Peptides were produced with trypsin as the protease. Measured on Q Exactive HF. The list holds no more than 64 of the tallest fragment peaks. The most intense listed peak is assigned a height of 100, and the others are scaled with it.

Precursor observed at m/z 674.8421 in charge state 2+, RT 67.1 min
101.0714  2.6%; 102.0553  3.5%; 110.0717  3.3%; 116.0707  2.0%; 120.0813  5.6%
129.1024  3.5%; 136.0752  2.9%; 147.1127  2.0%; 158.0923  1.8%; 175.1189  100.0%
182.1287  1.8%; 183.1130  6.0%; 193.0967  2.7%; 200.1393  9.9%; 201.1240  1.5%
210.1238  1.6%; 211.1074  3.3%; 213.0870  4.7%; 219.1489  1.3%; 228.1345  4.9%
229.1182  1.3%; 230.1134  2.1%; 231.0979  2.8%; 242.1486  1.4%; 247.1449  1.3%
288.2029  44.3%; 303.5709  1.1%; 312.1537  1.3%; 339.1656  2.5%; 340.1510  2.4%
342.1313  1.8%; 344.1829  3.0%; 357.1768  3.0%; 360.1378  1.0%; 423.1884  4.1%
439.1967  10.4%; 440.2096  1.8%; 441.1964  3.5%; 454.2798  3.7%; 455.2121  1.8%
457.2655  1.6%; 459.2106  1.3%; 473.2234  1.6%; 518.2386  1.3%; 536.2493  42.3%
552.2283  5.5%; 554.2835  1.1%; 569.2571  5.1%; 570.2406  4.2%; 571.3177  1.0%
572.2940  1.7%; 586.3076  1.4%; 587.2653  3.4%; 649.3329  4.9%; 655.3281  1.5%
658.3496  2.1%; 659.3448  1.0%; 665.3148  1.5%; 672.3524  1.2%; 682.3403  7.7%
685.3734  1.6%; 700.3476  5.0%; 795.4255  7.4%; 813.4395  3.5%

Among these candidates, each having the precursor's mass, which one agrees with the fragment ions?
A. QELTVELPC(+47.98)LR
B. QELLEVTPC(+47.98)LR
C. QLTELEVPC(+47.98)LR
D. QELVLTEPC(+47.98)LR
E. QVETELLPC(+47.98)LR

Pick E, QVETELLPC(+47.98)LR. Matched b and y ions stand at 8 for A, 5 for B, 6 for C, 6 for D and 10 for E.

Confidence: 90%
Explained peaks:
101.0714,a_1
102.0553,imm E
158.0923,y_1-NH3
175.1189,y_1
200.1393,a_2
201.1240,int. VE-CO
210.1238,b_2-H2O
211.1074,b_2-NH3
213.0870,int. ET-H2O
228.1345,b_2
229.1182,int. VE
231.0979,int. ET
288.2029,y_2
339.1656,b_3-H2O
340.1510,b_3-NH3
342.1313,int. ETE-H2O
344.1829,int. TEL
357.1768,b_3
360.1378,int. ETE
439.1967,y_3
440.2096,b_4-H2O
441.1964,b_4-NH3
457.2655,int. TELL
459.2106,int. VETE
473.2234,int. ETEL
518.2386,y_4-H2O
536.2493,y_4
569.2571,b_5-H2O
570.2406,b_5-NH3
587.2653,b_5
649.3329,y_5
672.3524,a_6
682.3403,b_6-H2O
700.3476,b_6
795.4255,b_7-H2O
813.4395,b_7